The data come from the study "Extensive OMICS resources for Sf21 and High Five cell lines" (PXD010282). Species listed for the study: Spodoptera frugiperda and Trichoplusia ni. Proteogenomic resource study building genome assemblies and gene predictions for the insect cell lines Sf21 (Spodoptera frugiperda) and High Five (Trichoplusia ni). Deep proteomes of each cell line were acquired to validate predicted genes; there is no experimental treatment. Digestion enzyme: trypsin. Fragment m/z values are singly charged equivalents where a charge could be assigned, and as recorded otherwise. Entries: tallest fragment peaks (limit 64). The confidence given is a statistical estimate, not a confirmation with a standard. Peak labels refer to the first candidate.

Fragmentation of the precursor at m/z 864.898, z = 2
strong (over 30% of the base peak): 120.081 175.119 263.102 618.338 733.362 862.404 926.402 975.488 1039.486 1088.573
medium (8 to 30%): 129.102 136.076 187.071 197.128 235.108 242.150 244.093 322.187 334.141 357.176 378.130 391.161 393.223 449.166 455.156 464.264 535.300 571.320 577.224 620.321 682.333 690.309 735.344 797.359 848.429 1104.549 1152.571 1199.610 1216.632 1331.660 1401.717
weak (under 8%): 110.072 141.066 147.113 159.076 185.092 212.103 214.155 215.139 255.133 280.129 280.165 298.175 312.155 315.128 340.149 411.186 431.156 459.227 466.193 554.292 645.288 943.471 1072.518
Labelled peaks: y9-CH4SO 975.488, F immonium 120.081, y8-CH4SO 862.404, y9 1039.486, y10-CH4SO 1088.573, y8 926.402, y6-CH4SO 618.338, y7-CH4SO 733.362, y1 175.119, y3 393.223, FDQ internal 391.161, y7 797.359, y10 1152.571, b2 187.071, b4 449.166, y2 322.187, y11-CH4SO 1216.632, y6 682.333, y5 535.300, y4 464.264, b3 334.141, DQL internal 357.176, DFD internal 378.130, b5 577.224, y12-CH4SO 1331.660, b6 690.309, b4-H2O 431.156, a2 159.076
Sequence: ADFDQLLEDM[Oxidation]AAAFR [99%]
PTMs: oxidation on M10
Share of listed intensity explained: 66%
Observed mass: 1727.781 Da